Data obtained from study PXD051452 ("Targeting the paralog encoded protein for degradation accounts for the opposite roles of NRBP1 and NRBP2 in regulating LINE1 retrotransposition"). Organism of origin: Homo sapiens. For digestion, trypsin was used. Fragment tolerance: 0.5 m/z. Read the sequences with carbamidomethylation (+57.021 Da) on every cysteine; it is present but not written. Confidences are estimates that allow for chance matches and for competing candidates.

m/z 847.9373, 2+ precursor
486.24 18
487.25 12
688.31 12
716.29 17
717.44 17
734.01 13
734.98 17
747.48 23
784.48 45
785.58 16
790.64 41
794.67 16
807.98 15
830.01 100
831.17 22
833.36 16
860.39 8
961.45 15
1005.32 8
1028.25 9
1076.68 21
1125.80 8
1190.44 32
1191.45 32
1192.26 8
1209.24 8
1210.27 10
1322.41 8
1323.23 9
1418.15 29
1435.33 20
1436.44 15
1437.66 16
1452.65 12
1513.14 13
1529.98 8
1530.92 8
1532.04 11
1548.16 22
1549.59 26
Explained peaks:
m/z 486.24: y(4)
m/z 747.48: y(6)
m/z 961.45: y(8)
m/z 1076.68: y(9)
m/z 1190.44: y(10)
m/z 1452.65: y(12)
m/z 734.01: b(6)
m/z 1209.24: b(10)
m/z 1322.41: b(11)
m/z 716.29: b(6)-H2O
Matches:
1) [Acetyl]-LSDFNDITNM[Oxidation]LLLK	75%
Measured neutral mass: 1693.860 Da